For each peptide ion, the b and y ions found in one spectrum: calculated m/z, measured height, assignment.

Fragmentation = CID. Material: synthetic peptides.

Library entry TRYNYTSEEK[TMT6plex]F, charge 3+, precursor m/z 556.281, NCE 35
166.086;4 <y1+>
391.218;10 <y4++>
400.190;8 <b6++>
434.734;8 <y5++>
443.706;4 <b7++>
485.258;5 <y6++>
508.228;10 <b8++>
523.344;29 <y2+>
535.262;11 <b4+>
572.749;12 <b9++>
652.387;9 <y3+>
698.326;4 <b5+>
705.343;1 <y9++>
751.378;100 <b10++>
781.429;3 <y4+>
799.373;7 <b6+>
868.461;4 <y5+>
886.405;3 <b7+>
1015.448;1 <b8+>

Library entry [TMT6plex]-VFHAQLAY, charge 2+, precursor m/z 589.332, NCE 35
342.705;3 <b4++>
351.682;3 <y6++>
366.202;1 <y3+>
406.734;54 <b5++>
463.276;87 <b6++>
476.307;3 <b2+>
498.795;100 <b7++>
613.366;5 <b3+>
684.403;7 <b4+>
812.462;5 <b5+>

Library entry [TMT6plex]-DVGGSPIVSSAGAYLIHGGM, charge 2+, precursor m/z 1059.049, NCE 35
345.197;18 <b1+>
401.160;43 <y4+>
444.266;10 <b2+>
501.287;9 <b3+>
514.244;16 <y5+>
558.308;12 <b4+>
582.279;4 <y12++>
627.328;39 <y6+>
645.341;47 <b5+>
688.356;2 <y14++>
736.882;6 <y15++>
742.393;11 <b6+>
780.398;2 <y16++>
790.392;17 <y7+>
808.909;5 <y17++>
837.419;11 <y18++>
855.477;67 <b7+>
861.429;8 <y8+>
886.954;5 <y19++>
918.450;38 <y9+>
927.502;59 <b17++>
954.546;98 <b8+>
956.012;72 <b18++>
984.523;86 <b19++>
989.487;17 <y10+>
1041.578;37 <b9+>
1076.519;9 <y11+>
1128.610;15 <b10+>
1163.551;35 <y12+>
1199.647;23 <b11+>
1256.668;17 <b12+>
1262.620;17 <y13+>
1327.706;39 <b13+>
1375.704;3 <y14+>
1472.757;29 <y15+>
1490.769;46 <b14+>
1559.789;5 <y16+>
1603.853;56 <b15+>
1616.810;4 <y17+>
1673.832;10 <y18+>
1716.937;100 <b16+>
1772.900;8 <y19+>

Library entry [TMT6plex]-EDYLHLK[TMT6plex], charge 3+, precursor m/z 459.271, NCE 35
313.713;64 <y3++>
359.213;4 <b1+>
370.255;5 <y4++>
376.276;67 <y1+>
444.227;70 <b5++>
451.787;32 <y5++>
474.240;37 <b2+>
489.360;100 <y2+>
500.769;16 <b6++>
509.300;5 <y6++>
626.419;14 <y3+>
637.303;19 <b3+>
750.387;73 <b4+>
887.446;1 <b5+>

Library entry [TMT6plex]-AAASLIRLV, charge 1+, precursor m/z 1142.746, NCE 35
372.244;14 <b2+>
387.271;2 <y3+>
443.282;23 <b3+>
500.355;5 <y4+>
530.314;46 <b4+>
613.440;6 <y5+>
643.398;75 <b5+>
700.472;5 <y6+>
756.482;77 <b6+>
771.509;6 <y7+>
842.546;6 <y8+>
912.583;100 <b7+>
1025.667;44 <b8+>

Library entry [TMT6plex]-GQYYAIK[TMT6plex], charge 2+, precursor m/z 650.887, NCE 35
287.192;16 <b1+>
376.276;100 <y1+>
415.250;33 <b2+>
489.360;52 <y2+>
560.397;50 <y3+>
578.314;40 <b3+>
723.460;51 <y4+>
741.377;44 <b4+>
812.414;61 <b5+>
886.524;40 <y5+>
925.498;52 <b6+>
1014.582;9 <y6+>

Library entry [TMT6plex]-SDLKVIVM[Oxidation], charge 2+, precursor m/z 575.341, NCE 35
166.053;8 <y1+>
265.122;43 <y2+>
378.206;16 <y3+>
386.742;7 <b5++>
417.244;2 <y7++>
443.284;26 <b6++>
477.274;10 <y4+>
492.818;50 <b7++>
545.313;3 <b3+>
673.408;14 <b4+>
772.477;34 <b5+>
885.561;100 <b6+>
984.629;53 <b7+>

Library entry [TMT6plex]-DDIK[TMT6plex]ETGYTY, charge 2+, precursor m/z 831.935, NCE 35
283.129;1 <y2+>
345.197;16 <b1+>
460.224;46 <b2+>
530.308;34 <b5++>
573.308;7 <b3+>
580.832;25 <b6++>
609.343;38 <b7++>
659.840;5 <y9++>
690.874;59 <b8++>
733.304;6 <y6+>
741.398;100 <b9++>
930.566;5 <b4+>
1059.609;7 <b5+>
1090.562;12 <y7+>
1160.656;2 <b6+>
1203.646;35 <y8+>
1217.678;3 <b7+>
1318.673;12 <y9+>
1380.741;3 <b8+>

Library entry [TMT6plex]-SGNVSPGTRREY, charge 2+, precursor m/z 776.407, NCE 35
317.202;3 <b1+>
374.224;2 <b2+>
391.201;3 <y6++>
467.225;12 <y3+>
488.267;16 <b3+>
543.299;9 <b9++>
587.335;17 <b4+>
589.799;3 <y10++>
618.310;6 <y11++>
621.349;100 <b10++>
623.326;3 <y4+>
674.367;36 <b5+>
685.871;56 <b11++>
724.374;8 <y5+>
828.441;3 <b7+>
878.448;9 <y7+>
929.489;5 <b8+>
965.480;8 <y8+>
1064.548;3 <y9+>
1085.590;11 <b9+>

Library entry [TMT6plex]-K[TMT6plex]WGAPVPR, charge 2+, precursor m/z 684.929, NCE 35
272.172;16 <y2+>
371.240;3 <y3+>
451.287;31 <b4++>
468.293;26 <y4+>
499.813;16 <b5++>
539.330;9 <y5+>
549.347;100 <b6++>
587.428;45 <b1+>
596.352;33 <y6+>
597.874;16 <b7++>
773.507;17 <b2+>
782.431;41 <y7+>
830.529;14 <b3+>
901.566;36 <b4+>
998.619;3 <b5+>
1097.687;55 <b6+>
1194.740;16 <b7+>

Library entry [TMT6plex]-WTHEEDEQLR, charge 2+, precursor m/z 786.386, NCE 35
288.203;2 <y2+>
416.250;37 <b1+>
456.724;2 <b5++>
459.712;2 <y7++>
514.238;17 <b6++>
517.297;17 <b2+>
528.241;3 <y8++>
545.304;100 <y4+>
578.759;9 <b7++>
642.788;21 <b8++>
654.356;18 <b3+>
660.331;20 <y5+>
699.330;13 <b9++>
912.441;16 <b5+>
918.416;14 <y7+>
1027.468;92 <b6+>
1055.475;26 <y8+>
1156.523;56 <y9+>
1284.569;8 <b8+>
1397.653;11 <b9+>

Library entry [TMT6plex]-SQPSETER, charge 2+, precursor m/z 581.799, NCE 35
175.119;26 <y1+>
304.162;7 <y2+>
311.146;1 <y5++>
317.202;31 <b1+>
405.209;56 <y3+>
423.701;5 <y7++>
445.261;60 <b2+>
534.252;5 <y4+>
542.314;10 <b3+>
629.346;24 <b4+>
718.337;74 <y6+>
758.388;100 <b5+>
846.395;13 <y7+>
859.436;23 <b6+>
988.478;72 <b7+>

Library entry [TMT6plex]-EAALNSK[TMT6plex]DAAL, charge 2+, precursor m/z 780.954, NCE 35
359.213;9 <b1+>
430.250;8 <b2+>
501.287;11 <b3+>
586.856;8 <b7++>
601.851;1 <y10++>
614.371;10 <b4+>
644.369;100 <b8++>
679.888;45 <b9++>
715.406;75 <b10++>
728.414;6 <b5+>
746.461;4 <y5+>
815.446;3 <b6+>
833.493;7 <y6+>
947.536;12 <y7+>
1060.620;8 <y8+>
1131.657;8 <y9+>
1202.694;12 <y10+>